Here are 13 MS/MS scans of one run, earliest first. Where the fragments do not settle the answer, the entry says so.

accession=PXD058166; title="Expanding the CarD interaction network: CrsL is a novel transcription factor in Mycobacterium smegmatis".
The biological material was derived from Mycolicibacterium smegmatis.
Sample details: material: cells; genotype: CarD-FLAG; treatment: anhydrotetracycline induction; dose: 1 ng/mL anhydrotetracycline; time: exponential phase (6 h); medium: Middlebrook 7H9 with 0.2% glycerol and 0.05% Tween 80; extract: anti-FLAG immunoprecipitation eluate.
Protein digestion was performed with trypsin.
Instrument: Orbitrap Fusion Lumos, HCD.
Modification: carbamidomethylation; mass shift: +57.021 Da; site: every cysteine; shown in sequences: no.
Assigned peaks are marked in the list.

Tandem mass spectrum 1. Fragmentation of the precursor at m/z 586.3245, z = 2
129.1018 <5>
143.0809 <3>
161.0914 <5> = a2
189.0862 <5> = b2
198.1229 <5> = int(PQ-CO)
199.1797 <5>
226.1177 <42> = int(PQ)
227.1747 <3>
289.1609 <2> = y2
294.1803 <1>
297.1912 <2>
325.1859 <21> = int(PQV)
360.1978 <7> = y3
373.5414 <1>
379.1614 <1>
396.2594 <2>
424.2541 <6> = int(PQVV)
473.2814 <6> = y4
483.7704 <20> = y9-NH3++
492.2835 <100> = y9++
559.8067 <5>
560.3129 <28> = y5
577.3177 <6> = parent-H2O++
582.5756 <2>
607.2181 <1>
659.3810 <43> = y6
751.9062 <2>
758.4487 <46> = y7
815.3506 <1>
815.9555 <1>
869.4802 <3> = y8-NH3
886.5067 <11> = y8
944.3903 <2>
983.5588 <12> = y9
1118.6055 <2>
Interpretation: STPQVVSLANR [secure]
Elemental formula: C49H86N16O17 | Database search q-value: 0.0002 | Measured neutral mass: 1170.634 Da | Order not shown by the fragments: S1-T2, N10-R11

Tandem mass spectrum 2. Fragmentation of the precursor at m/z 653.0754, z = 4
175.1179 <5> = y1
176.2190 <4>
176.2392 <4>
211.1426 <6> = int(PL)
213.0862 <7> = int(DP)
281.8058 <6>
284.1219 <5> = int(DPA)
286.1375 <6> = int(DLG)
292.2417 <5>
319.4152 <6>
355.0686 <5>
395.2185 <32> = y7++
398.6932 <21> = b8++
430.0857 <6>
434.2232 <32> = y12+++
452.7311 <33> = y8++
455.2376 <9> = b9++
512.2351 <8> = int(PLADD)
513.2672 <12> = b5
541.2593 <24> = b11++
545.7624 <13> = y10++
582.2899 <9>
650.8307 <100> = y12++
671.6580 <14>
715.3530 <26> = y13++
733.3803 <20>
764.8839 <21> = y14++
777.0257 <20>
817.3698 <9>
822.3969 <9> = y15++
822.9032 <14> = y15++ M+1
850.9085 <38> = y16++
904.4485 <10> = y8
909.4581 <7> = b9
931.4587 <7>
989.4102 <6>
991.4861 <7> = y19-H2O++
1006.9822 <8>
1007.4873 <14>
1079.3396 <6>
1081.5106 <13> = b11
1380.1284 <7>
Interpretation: PAKTDPADLGDVEPLADDTASQARR [probable]
Elemental formula: C108H177N33O42 | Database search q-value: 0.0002 | Measured neutral mass: 2608.272 Da | Order not shown by the fragments: P1-D5, P6-D8, P14-L15, A16-D17, T19-R24

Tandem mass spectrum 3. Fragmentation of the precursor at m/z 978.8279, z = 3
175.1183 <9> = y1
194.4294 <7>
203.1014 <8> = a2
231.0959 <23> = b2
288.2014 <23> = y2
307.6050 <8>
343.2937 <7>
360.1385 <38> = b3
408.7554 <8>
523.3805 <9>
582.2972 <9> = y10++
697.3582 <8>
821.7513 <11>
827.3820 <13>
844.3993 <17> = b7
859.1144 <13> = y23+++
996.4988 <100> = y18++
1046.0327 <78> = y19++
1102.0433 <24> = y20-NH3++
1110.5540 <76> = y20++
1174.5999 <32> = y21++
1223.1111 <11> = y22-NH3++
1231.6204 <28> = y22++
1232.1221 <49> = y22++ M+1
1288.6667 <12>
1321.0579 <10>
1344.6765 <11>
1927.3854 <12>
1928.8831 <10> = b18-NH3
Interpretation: TEELNKEVASNSELVQSSRSEVTELR [probable]
Elemental formula: C120H204N36O49 | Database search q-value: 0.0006 | Measured neutral mass: 2933.462 Da | Order not shown by the fragments: T1-E2, A9-Q16, S17-E24

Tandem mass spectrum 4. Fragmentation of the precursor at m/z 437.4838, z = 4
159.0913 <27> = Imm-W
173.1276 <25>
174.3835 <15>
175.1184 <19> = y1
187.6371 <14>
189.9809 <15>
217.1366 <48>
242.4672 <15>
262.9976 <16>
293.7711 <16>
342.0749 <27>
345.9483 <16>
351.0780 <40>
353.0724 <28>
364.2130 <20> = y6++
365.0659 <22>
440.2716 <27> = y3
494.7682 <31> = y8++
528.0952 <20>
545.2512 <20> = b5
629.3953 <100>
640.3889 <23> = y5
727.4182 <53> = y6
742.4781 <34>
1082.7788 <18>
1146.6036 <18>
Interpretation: WLGGMLTNFSTVHKR [probable]
Elemental formula: C79H123N23O20S | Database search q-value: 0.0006 | Measured neutral mass: 1745.906 Da | Order not shown by the fragments: W1-M5, L6-T7, N8-F9, T11-V12, H13-K14

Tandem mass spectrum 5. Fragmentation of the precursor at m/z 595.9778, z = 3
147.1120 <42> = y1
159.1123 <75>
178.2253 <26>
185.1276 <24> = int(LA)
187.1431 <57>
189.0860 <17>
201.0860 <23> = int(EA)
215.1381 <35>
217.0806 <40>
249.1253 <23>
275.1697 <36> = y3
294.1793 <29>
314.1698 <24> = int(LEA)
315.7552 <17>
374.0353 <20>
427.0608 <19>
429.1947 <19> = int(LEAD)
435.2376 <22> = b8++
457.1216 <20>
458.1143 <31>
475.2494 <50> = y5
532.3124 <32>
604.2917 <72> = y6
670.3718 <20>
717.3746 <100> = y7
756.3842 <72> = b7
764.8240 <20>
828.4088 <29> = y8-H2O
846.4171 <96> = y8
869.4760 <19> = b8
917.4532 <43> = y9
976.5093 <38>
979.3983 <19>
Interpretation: AQKLEADLAELEAEGAK [secure]
Elemental formula: C76H128N20O29 | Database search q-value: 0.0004 | Measured neutral mass: 1784.912 Da | Order not shown by the fragments: A1-D7, A13-E14, G15-A16

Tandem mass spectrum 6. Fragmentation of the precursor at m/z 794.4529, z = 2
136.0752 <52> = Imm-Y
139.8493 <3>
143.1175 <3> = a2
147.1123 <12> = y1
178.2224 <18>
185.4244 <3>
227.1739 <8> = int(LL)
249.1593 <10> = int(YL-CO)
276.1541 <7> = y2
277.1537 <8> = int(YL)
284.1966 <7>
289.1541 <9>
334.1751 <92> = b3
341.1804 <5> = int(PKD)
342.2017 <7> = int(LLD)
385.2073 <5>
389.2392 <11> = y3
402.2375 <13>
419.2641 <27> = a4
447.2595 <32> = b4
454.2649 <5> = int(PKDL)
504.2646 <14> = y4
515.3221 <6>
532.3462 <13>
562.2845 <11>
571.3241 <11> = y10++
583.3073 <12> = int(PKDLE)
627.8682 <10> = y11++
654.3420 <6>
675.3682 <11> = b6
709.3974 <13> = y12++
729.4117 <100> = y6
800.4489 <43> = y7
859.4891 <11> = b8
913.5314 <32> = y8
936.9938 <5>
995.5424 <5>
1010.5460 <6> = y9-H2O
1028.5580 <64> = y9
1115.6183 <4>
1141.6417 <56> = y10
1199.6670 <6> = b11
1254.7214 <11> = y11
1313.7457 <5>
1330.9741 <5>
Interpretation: LGYLLDLAPKDLEK [secure]
Elemental formula: C74H122N16O22 | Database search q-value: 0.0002 | Measured neutral mass: 1586.891 Da | Order not shown by the fragments: L1-G2, P9-K10

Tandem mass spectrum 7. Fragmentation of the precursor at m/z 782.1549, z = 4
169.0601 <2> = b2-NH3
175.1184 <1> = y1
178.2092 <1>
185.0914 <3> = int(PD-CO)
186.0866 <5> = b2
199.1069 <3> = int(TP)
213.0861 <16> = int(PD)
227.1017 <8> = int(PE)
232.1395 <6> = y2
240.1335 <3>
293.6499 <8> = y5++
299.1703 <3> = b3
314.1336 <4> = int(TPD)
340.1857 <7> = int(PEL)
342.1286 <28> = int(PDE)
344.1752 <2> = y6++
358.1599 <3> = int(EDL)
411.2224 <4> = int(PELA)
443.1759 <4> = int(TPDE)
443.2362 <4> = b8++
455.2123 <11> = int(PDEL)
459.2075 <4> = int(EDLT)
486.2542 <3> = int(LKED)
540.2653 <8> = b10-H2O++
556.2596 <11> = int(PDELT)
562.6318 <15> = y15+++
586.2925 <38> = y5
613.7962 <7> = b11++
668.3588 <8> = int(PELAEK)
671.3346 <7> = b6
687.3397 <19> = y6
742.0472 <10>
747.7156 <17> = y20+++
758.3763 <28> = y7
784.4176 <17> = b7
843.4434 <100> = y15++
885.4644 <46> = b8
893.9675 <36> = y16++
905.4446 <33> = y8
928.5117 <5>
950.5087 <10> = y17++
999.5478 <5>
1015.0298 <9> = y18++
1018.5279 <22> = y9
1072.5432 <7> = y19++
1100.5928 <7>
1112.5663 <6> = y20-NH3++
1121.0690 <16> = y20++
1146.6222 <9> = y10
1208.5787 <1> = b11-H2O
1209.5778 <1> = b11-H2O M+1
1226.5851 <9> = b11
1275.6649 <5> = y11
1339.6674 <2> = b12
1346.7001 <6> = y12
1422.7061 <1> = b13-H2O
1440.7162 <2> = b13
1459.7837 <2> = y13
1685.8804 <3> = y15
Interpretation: ANLKEDLTPDELTPELAEKLFATPQEGR [secure]
Elemental formula: C137H221N35O48 | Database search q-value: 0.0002 | Measured neutral mass: 3124.590 Da | Order not shown by the fragments: A1-N2, K4-D6, P14-E15, P24-E26

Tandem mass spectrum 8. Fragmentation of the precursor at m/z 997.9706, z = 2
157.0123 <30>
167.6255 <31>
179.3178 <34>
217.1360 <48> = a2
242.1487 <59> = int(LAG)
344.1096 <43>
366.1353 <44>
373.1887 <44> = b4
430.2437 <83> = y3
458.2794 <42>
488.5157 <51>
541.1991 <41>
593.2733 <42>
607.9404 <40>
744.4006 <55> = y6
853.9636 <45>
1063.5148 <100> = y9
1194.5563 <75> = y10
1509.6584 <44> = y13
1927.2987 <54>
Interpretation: MLAGLGEEMGFDVNTPWK [probable]
Elemental formula: C89H135N21O27S2 | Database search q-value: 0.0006 | Measured neutral mass: 1993.927 Da | Order not shown by the fragments: M1-G4, G6-E8, G10-D12, V13-T15, P16-K18

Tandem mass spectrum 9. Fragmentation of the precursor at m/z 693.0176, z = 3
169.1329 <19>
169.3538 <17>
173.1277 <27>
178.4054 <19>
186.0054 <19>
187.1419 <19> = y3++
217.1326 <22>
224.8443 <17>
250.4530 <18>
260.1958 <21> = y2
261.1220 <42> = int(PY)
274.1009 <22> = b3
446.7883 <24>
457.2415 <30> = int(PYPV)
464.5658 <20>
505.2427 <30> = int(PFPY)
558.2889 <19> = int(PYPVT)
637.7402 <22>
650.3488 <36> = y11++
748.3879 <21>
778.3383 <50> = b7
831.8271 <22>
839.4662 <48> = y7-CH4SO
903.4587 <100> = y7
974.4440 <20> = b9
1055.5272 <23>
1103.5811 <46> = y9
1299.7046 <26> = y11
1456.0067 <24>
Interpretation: SGEPFPYPVTVGYM[Oxidation]YILK [probable]
Elemental formula: C100H145N19O27S | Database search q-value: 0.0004 | Measured neutral mass: 2076.031 Da | Order not shown by the fragments: S1-E3, P4-Y7, P8-V9, T10-V11, G12-Y15, L17-K18

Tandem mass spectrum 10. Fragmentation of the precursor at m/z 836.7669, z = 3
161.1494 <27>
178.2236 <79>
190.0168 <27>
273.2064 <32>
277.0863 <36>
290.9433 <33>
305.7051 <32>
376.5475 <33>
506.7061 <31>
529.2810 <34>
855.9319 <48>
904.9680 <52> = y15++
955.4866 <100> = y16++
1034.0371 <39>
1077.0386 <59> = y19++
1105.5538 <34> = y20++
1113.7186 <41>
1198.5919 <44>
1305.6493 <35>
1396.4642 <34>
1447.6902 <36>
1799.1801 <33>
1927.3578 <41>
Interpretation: IANGSGVTVSEVNQLVDRFFEAR [uncertain]
Measured neutral mass: 2507.279 Da

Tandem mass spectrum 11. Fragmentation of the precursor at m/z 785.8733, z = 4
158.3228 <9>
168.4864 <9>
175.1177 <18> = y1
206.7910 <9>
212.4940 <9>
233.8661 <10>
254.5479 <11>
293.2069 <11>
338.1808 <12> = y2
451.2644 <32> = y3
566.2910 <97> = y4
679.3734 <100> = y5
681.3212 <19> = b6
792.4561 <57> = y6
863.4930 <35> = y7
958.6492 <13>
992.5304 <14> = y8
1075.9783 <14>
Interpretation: FGFSEIMMGTLEKDTTSGTDEALLDIYR [probable]
Elemental formula: C137H214N32O48S2 | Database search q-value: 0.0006 | Measured neutral mass: 3139.464 Da | Order not shown by the fragments: F1-I6, M7-D20

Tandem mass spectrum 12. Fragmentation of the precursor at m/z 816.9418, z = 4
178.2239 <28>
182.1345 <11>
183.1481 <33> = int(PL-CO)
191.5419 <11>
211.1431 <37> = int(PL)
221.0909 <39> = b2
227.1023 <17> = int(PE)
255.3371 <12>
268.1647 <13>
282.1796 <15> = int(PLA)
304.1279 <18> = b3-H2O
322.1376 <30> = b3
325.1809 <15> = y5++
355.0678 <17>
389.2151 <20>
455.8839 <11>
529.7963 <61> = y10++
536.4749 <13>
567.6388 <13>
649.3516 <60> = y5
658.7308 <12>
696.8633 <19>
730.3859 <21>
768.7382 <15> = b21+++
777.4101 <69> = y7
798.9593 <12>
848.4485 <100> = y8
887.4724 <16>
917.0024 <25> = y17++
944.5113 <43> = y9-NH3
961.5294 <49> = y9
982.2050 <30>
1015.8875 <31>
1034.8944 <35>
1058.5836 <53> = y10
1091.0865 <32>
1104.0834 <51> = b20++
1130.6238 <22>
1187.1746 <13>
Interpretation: YGTLTDELLEIIAHRPDLGVPLAGAPEYLK [probable]
Elemental formula: C150H238N36O45 | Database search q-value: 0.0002 | Measured neutral mass: 3263.738 Da | Order not shown by the fragments: Y1-G2, L4-A13, H14-V20, G24-A25, P26-K30

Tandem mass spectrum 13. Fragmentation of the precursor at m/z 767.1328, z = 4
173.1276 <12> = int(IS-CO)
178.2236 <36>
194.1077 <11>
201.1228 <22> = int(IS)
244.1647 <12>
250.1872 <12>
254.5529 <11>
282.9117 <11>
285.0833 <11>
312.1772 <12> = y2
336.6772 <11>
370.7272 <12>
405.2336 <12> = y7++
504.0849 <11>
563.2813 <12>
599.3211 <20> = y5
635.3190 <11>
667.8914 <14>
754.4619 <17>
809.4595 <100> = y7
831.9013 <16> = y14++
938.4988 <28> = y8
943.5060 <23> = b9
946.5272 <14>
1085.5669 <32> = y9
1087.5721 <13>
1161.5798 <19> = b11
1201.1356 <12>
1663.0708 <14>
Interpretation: GKTISEVLDMSIEEATEFFEPISSIHR [probable]
Elemental formula: C135H213N33O46S | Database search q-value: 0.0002 | Measured neutral mass: 3064.502 Da | Order not shown by the fragments: G1-D9, M10-S11, I12-E13, E14-F18, P21-I22, S23-I25, H26-R27